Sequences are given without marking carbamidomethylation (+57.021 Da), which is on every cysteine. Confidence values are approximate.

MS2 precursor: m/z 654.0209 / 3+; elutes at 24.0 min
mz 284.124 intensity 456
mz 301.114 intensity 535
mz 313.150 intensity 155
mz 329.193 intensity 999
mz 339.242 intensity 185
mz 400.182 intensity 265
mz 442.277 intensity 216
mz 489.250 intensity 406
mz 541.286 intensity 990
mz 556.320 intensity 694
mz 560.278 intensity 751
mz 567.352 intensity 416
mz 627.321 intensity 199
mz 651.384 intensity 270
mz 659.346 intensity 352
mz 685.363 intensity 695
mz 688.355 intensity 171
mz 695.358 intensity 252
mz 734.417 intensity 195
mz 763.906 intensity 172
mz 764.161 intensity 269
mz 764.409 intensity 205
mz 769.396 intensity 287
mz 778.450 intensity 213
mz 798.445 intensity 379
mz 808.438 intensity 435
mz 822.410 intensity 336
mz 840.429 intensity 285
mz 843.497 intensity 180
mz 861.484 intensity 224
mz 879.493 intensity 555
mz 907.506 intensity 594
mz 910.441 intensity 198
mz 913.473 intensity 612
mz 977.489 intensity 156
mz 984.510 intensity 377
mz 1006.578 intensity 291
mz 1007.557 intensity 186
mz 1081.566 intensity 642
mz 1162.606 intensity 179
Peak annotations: 329.193 [y3 +PGR]; 442.277 [y4 +L]; 556.320 [y5 +N]; 685.363 [y6 +E]; 798.445 [y7 +L]; 913.473 [y8 +D]; 984.510 [y9 +A]; 1081.566 [y10 +P]; 541.286 [y10(2+)]; 567.352 [b5]; 778.450 [b8 +PGG]; 879.493 [b9 +T]; 1162.606 [b12 +PAD]; 688.355 [y14-18(2+)]; 861.484 [b9-18]; 284.124 [internal-PAD]; 313.150 [internal-PGGT]
Candidates:
1) DIKPIPGGTPADLENLPGR (prob. 0.99)
Mods: none
Formula: C86H142N24O28
Calculated monoisotopic mass: 1959.0425 Da
Precursor error: -0.9 ppm
Matched intensity: 53%
Bond coverage: 10 of 18
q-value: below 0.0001
Residues the ladder does not order: D1-I5, P6-G8, P17-R19

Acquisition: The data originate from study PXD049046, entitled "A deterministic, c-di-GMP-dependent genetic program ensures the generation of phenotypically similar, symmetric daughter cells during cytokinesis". The sample was sourced from Myxococcus xanthus. Sample details: material: cells; treatment: biotin 100 µM and cephalexin 35 µg/ml; time: 4 h; medium: 1% CTT liquid medium; extract: streptavidin enrichment of biotinylated proteins, on-bead tryptic digest. Proteolytic enzyme: trypsin. Acquisition: HCD on Orbitrap Exploris 480.